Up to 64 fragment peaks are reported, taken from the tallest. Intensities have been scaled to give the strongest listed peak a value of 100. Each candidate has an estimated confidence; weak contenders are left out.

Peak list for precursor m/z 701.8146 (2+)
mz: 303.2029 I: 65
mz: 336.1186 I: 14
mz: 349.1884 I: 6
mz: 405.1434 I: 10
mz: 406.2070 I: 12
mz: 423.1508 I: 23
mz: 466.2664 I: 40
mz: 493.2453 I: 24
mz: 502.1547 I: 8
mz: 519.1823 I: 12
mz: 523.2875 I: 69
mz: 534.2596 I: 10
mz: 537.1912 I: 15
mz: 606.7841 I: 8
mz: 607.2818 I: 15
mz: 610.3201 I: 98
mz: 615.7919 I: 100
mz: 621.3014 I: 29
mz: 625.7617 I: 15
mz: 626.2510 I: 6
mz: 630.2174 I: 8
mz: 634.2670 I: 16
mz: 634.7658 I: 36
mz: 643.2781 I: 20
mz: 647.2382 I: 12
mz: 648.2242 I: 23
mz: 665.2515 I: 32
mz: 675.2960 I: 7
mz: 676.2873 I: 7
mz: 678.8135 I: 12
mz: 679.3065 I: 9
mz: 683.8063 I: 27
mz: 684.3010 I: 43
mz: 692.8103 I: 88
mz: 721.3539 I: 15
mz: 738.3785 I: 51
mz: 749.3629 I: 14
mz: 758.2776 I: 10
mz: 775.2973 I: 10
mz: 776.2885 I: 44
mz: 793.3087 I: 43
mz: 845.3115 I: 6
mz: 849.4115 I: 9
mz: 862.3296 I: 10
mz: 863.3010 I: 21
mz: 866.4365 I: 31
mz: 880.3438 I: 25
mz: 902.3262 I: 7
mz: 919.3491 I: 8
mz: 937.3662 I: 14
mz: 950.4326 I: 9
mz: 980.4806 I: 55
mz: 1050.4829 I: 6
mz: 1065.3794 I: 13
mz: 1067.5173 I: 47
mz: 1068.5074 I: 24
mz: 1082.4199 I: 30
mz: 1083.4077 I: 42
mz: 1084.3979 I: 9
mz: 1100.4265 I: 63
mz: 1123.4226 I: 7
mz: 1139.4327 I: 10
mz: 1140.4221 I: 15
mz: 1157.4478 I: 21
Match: GDYSNQQSGYGKV
Assignment confidence: 99%
Mods: none
Calculated monoisotopic mass: 1401.6161 Da
Mass error: -1.0 ppm
Backbone bonds with an ion: 11 of 12
Taxon: Homo sapiens
Explained peaks: 303.2029 (y_3), 466.2664 (y_4), 523.2875 (y_5), 610.3201 (y_6), 738.3785 (y_7), 866.4365 (y_8), 980.4806 (y_9), 1067.5173 (y_10), 534.2596 (y_10(2+)), 615.7919 (y_11(2+)), 336.1186 (b_3), 423.1508 (b_4), 537.1912 (b_5), 665.2515 (b_6), 793.3087 (b_7), 880.3438 (b_8), 937.3662 (b_9), 1100.4265 (b_10), 1157.4478 (b_11), 643.2781 (b_12(2+)), 721.3539 (y_7-NH3), 849.4115 (y_8-NH3), 1050.4829 (y_10-NH3), 606.7841 (y_11-H2O(2+)), 607.2818 (y_11-NH3(2+)), 405.1434 (b_4-H2O), 519.1823 (b_5-H2O), 647.2382 (b_6-H2O), 648.2242 (b_6-NH3), 775.2973 (b_7-H2O), 776.2885 (b_7-NH3), 862.3296 (b_8-H2O), 919.3491 (b_9-H2O), 1082.4199 (b_10-H2O), 1083.4077 (b_10-NH3), 1139.4327 (b_11-H2O), 1140.4221 (b_11-NH3), 634.2670 (b_12-H2O(2+)), 634.7658 (b_12-NH3(2+)), 692.8103 (parent-H2O(2+)), 349.1884 (internal-YGK), 406.2070 (internal-GYGK)

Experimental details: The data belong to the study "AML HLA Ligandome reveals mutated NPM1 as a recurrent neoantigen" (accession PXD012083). The analysed material came from Homo sapiens. Recorded for this sample: material: peripheral blood mononuclear cells; clinical group: acute myeloid leukemia; extract: HLA-bound peptides (immunoprecipitation). Digestion enzyme: none used. The experiment used CID for fragmentation.